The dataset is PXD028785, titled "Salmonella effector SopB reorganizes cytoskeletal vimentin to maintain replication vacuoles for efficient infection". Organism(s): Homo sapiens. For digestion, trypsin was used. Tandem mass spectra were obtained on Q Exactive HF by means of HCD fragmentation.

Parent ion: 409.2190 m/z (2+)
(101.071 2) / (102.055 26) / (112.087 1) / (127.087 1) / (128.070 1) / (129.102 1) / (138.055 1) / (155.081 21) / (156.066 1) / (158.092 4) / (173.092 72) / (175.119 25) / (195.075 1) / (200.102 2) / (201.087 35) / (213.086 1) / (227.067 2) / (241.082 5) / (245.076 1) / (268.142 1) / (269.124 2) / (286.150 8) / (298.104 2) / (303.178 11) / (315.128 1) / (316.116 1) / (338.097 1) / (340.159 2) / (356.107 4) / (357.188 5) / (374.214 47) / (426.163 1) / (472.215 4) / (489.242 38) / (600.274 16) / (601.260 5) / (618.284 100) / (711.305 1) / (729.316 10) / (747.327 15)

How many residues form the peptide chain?
It contains 7 residues.

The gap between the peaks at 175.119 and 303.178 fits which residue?
The separation is 128.059, consistent with glutamine (Q) at residue mass 128.059.

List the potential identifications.
#1 TARDAQR	99%

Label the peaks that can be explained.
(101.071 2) [immonium Q] / (102.055 26) [unassigned] / (112.087 1) [immonium R-NH3] / (127.087 1) [unassigned] / (128.070 1) [unassigned] / (129.102 1) [unassigned] / (138.055 1) [unassigned] / (155.081 21) [b2-H2O] / (156.066 1) [unassigned] / (158.092 4) [y1-NH3] / (173.092 72) [b2] / (175.119 25) [y1] / (195.075 1) [unassigned] / (200.102 2) [int AQ] / (201.087 35) [unassigned] / (213.086 1) [unassigned] / (227.067 2) [unassigned] / (241.082 5) [unassigned] / (245.076 1) [unassigned] / (268.142 1) [unassigned] / (269.124 2) [unassigned] / (286.150 8) [y2-NH3] / (298.104 2) [unassigned] / (303.178 11) [y2] / (315.128 1) [int DAQ] / (316.116 1) [unassigned] / (338.097 1) [unassigned] / (340.159 2) [unassigned] / (356.107 4) [unassigned] / (357.188 5) [y3-NH3] / (374.214 47) [y3] / (426.163 1) [unassigned] / (472.215 4) [y4-NH3] / (489.242 38) [y4] / (600.274 16) [unassigned] / (601.260 5) [unassigned] / (618.284 100) [unassigned] / (711.305 1) [unassigned] / (729.316 10) [unassigned] / (747.327 15) [unassigned]